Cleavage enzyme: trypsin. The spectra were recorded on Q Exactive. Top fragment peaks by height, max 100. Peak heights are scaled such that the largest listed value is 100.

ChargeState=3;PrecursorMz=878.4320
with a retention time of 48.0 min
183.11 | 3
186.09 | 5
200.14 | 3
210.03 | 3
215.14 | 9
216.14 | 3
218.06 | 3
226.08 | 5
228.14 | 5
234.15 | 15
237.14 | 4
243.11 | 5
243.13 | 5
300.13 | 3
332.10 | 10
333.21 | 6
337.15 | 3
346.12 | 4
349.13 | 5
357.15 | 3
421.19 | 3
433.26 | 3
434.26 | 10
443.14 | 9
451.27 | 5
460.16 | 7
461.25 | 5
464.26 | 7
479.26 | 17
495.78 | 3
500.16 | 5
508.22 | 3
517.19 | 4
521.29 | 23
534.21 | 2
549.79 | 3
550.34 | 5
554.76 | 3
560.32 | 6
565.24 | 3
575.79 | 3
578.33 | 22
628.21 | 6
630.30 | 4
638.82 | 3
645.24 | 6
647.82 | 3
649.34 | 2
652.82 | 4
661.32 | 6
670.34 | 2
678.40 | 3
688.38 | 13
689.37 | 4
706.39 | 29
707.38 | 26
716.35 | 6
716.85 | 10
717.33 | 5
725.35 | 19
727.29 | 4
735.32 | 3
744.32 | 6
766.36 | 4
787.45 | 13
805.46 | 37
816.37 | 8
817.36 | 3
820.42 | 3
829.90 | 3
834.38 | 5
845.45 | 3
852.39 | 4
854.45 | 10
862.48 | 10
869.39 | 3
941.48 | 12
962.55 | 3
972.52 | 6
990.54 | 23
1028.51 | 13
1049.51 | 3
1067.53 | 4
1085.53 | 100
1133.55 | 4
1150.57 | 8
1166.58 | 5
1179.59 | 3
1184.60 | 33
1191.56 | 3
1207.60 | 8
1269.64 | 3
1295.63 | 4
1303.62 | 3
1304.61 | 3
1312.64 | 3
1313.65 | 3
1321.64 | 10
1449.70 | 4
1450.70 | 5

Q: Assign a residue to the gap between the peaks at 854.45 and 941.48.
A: Gap: 87.03 | Match: serine (S) | Residue mass: 87.03

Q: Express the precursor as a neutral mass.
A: 2632.274 Da [(m/z − 1.00728) × 3].

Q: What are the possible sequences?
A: EIVHVQVGQC(+57.02)GNQVGSSFWSTVSK 0.99

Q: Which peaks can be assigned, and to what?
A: int(GQ) (186.09), int(VQ-CO) (200.14), a2 (215.14), y2-H2O (216.14), int(C(+57.02)G) (218.06), int(VQ) (228.14), y2 (234.15), int(VH) (237.14), int(NQ) (243.11), b2 (243.13), int(GNQ) (300.13), int(C(+57.02)GN) (332.10), y3 (333.21), int(GQC(+57.02)) (346.12), int(SFW) (421.19), y4 (434.26), a4 (451.27), int(QC(+57.02)GN) (460.16), b4-H2O (461.25), b4 (479.26), b9(2+) (495.78), int(SSFW) (508.22), y5 (521.29), a5 (550.34), b5-H2O (560.32), b10(2+) (575.79), b5 (578.33), y12-H2O(2+) (647.82), b12(2+) (661.32), b6-H2O (688.38), b6-NH3 (689.37), b6 (706.39), y6 (707.38), b13-H2O(2+) (716.35), b13-H2O(2+)+i (716.85), b13(2+) (725.35), b7-H2O (787.45), b7 (805.46), b8-NH3 (845.45), y7 (854.45), b8 (862.48), y8 (941.48), a9 (962.55), b9-H2O (972.52), b9 (990.54), y9 (1028.51), y10-H2O (1067.53), y10 (1085.53), b10-NH3 (1133.55), b10 (1150.57), y11-H2O (1166.58), a11 (1179.59), y11 (1184.60), b11 (1207.60), y12-NH3 (1295.63), b12-H2O (1303.62), b12-NH3 (1304.61), b12 (1321.64), b13 (1449.70), b13+i (1450.70)

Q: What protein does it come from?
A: Tubulin beta chain (FUG_LOCUS103793, G8XUQ1, Gibberella zeae), residues 3 to 26.

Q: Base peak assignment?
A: The peak at m/z 1085.53 comes from y10, that is, the last 10 residues (GSSFWSTVSK), charge 1+.